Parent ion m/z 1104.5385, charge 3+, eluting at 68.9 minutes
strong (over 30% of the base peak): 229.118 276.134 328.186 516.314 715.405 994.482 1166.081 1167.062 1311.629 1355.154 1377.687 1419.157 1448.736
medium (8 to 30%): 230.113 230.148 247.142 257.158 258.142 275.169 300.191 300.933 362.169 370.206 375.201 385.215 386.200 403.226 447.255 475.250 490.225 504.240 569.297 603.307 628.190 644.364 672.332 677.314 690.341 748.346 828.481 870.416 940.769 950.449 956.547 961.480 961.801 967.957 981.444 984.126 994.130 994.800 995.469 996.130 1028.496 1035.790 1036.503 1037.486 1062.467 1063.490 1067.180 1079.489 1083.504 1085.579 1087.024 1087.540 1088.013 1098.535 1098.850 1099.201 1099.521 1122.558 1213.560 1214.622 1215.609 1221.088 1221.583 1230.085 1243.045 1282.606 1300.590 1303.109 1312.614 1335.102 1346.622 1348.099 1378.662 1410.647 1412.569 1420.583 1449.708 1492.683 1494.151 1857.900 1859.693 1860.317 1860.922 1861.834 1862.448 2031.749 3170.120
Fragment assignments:
b2 229.118
internal QT 230.113
internal TK 230.148
internal VF 247.142
y2-H2O 257.158
y2-NH3 258.142
y2 275.169
internal FQ 276.134
a3 300.191
b3 328.186
internal DVF 362.169
internal QLQ 370.206
internal VFQ 375.201
y3-H2O 385.215
y3-NH3 386.200
y3 403.226
a4 447.255
b4 475.250
internal DVFQ 490.225
y4 516.314
b5 603.307
y5 644.364
b6-H2O 672.332
b6 690.341
y6 715.405
y7 828.481
y8 956.547
b17++ 967.957
b8 981.444
y26+++ 1028.496
y17++ 1036.503
y9 1085.579
y18++ 1087.024
precursor-H2O+++ 1098.535
precursor-NH3+++ 1098.850
y19++ 1122.558
y20++ 1166.081
y10 1214.622
y21-H2O++ 1221.088
y21-NH3++ 1221.583
y21++ 1230.085
y22-NH3++ 1303.109
y22++ 1311.629
y23-NH3++ 1346.622
y23++ 1355.154
y11 1377.687
y24-NH3++ 1410.647
y24++ 1419.157
y12 1448.736
y25++ 1492.683
Peptide: LDVFQSYQSATHEQTKAYEEQLAQLQQK (0.99)
PTMs: none
Elemental formula: C145H223N39O50
Share of listed intensity explained: 62%
Bond coverage: 21 of 27
From protein: Golgin subfamily A member 4 (GOLGA4, Q13439)
Position in protein: 800-827
Neutral mass: 3310.594 Da
Order not shown by the fragments: L1-D2, H12-K16, Q27-K28

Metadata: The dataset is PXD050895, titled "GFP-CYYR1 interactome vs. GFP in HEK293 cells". Origin (species): Homo sapiens. Sample details: strain: HEK293; material: cell lysate; extract: GFP-Trap affinity pull-down. The enzyme used for digestion was trypsin. Data were collected with HCD fragmentation on Q Exactive HF-X.